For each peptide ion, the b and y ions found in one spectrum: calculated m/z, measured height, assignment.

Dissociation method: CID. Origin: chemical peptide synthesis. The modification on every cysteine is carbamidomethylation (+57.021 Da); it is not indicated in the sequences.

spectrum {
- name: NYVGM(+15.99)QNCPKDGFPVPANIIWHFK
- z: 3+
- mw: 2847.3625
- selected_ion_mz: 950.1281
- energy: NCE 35
# Peak m/z, int, Ion
278.114, 2.3, b2
294.181, 1.1, y2
309.163, 0.1, y4^2+
365.705, 0.1, y5^2+
377.182, 9.4, b3
422.247, 0.4, y6^2+
431.240, 3.5, y3
434.203, 1.0, b4
479.269, 1.0, y7^2+
563.314, 31.7, y9^2+
581.239, 1.9, b5
604.763, 1.3, b10^2+
612.848, 1.3, y10^2+
617.319, 9.2, y4
661.374, 27.4, y11^2+
662.276, 3.8, b11^2+
709.297, 4.5, b6
730.404, 9.8, y5
734.909, 2.2, y12^2+
763.419, 11.2, y13^2+
764.321, 13.9, b13^2+
823.340, 4.2, b7
843.488, 7.0, y6
862.382, 22.3, b15^2+
884.980, 4.6, y15^2+
910.908, 2.2, b16^2+
933.507, 23.5, y16^2+
957.531, 4.2, y7
983.371, 9.9, b8
1003.448, 1.0, b18^2+
1013.522, 12.5, y17^2+
1028.568, 5.5, y8
1059.990, 3.1, b19^2+
1070.543, 9.2, y18^2+
1080.424, 1.1, b9
1116.532, 5.6, b20^2+
1125.620, 100.0, y9
1134.573, 6.6, y19^2+
1208.090, 6.0, y20^2+
1208.519, 5.8, b10
1209.572, 3.3, b21^2+
1224.689, 4.8, y10
1236.601, 84.8, y21^2+
1278.102, 6.5, b22^2+
1286.135, 41.0, y22^2+
1321.742, 39.0, y11
1323.546, 9.9, b11
1351.636, 3.8, b23^2+
1367.667, 1.1, y23^2+
1380.567, 2.3, b12
1468.810, 1.4, y12
1525.831, 2.9, y13
1527.635, 18.9, b13
1624.688, 0.3, b14
1640.858, 1.1, y14
1723.757, 7.2, b15
}

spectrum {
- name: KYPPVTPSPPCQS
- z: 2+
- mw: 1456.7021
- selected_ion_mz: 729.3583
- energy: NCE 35
# Peak m/z, int, Ion
234.108, 1.8, y2
292.166, 22.7, b2
389.218, 2.7, b3
392.224, 0.5, b7^2+
394.139, 1.4, y3
484.266, 1.0, b9^2+
486.271, 0.7, b4
491.192, 4.3, y4
532.792, 1.2, b10^2+
585.340, 62.6, b5
588.245, 83.4, y5
612.808, 4.6, b11^2+
675.277, 5.7, y6
676.837, 92.1, b12^2+
686.387, 75.2, b6
772.329, 79.4, y7
783.440, 1.5, b7
870.472, 60.4, b8
873.377, 80.0, y8
967.525, 4.5, b9
972.445, 2.0, y9
1064.578, 2.1, b10
1069.498, 14.4, y10
1166.551, 100.0, y11
1224.608, 18.6, b11
1329.614, 4.0, y12
1352.667, 0.1, b12
}

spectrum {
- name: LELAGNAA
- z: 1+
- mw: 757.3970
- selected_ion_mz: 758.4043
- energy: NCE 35
# Peak m/z, int, Ion
243.134, 4.4, b2
275.135, 0.4, y3
332.156, 3.3, y4
356.218, 7.9, b3
403.194, 17.5, y5
427.255, 18.5, b4
484.277, 4.5, b5
516.278, 45.5, y6
598.320, 39.7, b6
645.320, 2.0, y7
669.357, 100.0, b7
}

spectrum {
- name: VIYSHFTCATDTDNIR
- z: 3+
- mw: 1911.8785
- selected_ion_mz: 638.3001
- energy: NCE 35
# Peak m/z, int, Ion
213.160, 8.3, b2
259.140, 0.1, y4^2+
288.203, 2.1, y2
300.661, 0.6, b5^2+
309.664, 0.7, y5^2+
367.177, 1.5, y6^2+
374.195, 0.4, b6^2+
376.223, 1.2, b3
402.246, 4.7, y3
417.701, 10.4, y7^2+
424.719, 2.0, b7^2+
453.220, 3.6, y8^2+
463.255, 0.7, b4
504.734, 5.8, b8^2+
517.273, 13.9, y4
533.235, 10.1, y9^2+
540.253, 13.1, b9^2+
583.759, 2.4, y10^2+
590.776, 30.6, b10^2+
600.314, 3.9, b5
618.321, 26.9, y5
648.290, 12.7, b11^2+
657.293, 0.6, y11^2+
698.814, 17.1, b12^2+
725.823, 2.0, y12^2+
733.348, 32.1, y6
747.382, 3.5, b6
756.327, 2.2, b13^2+
769.339, 4.5, y13^2+
813.349, 3.8, b14^2+
834.395, 21.9, y7
848.430, 8.8, b7
850.870, 100.0, y14^2+
869.891, 8.8, b15^2+
905.432, 7.0, y8
907.412, 51.4, y15^2+
1008.461, 4.4, b8
1065.463, 2.4, y9
1079.498, 7.5, b9
1166.511, 0.2, y10
1180.546, 1.6, b10
1295.573, 0.7, b11
1313.579, 0.1, y11
1537.670, 0.1, y13
}

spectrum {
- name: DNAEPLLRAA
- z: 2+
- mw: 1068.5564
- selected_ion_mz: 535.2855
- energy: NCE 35
# Peak m/z, int, Ion
161.092, 0.9, y2
230.077, 7.5, b2
272.184, 0.2, y5^2+
301.114, 6.7, b3
317.193, 11.1, y3
320.711, 1.1, y6^2+
385.232, 3.0, y7^2+
420.751, 1.2, y8^2+
430.157, 42.5, b4
430.277, 42.5, y4
455.243, 7.9, b8^2+
477.772, 3.0, y9^2+
490.762, 20.1, b9^2+
527.210, 6.4, b5
543.361, 1.3, y5
640.294, 100.0, b6
640.414, 100.0, y6
753.378, 7.5, b7
769.457, 12.4, y7
840.494, 6.4, y8
909.479, 5.0, b8
954.537, 0.2, y9
980.516, 3.3, b9
}